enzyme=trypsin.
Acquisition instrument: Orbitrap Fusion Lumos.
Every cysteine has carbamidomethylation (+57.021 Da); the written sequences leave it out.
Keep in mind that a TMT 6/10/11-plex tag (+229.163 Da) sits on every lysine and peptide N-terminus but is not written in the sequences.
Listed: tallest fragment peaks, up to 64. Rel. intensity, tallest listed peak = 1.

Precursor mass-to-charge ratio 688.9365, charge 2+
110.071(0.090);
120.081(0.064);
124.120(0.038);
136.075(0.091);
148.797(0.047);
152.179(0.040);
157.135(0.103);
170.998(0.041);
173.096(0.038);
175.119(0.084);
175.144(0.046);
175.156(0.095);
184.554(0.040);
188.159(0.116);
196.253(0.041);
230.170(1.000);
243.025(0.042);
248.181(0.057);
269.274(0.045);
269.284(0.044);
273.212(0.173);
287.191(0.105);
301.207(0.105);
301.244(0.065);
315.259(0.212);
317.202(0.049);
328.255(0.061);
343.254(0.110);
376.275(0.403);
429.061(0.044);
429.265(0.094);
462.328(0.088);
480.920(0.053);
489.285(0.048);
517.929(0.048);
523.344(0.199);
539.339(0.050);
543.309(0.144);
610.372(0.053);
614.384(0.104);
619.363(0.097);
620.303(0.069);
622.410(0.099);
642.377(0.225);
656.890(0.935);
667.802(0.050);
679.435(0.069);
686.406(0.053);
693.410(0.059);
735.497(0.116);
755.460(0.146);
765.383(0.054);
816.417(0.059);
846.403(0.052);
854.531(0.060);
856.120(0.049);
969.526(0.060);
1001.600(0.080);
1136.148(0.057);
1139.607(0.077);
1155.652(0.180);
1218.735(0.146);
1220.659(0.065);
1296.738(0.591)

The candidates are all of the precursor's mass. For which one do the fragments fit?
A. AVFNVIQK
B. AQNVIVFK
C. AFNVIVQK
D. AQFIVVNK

B, that is, AQNVIVFK.

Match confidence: 0.99
Matched peaks:
- immonium F, 120.08
- tag ion, 230.17
- a1, 273.21
- b1, 301.21
- y1, 376.28
- b2, 429.27
- y2, 523.34
- b3, 543.31
- a4, 614.38
- y3, 622.41
- b4, 642.38
- y4, 735.50
- b5, 755.46
- b6, 854.53
- b7, 1001.60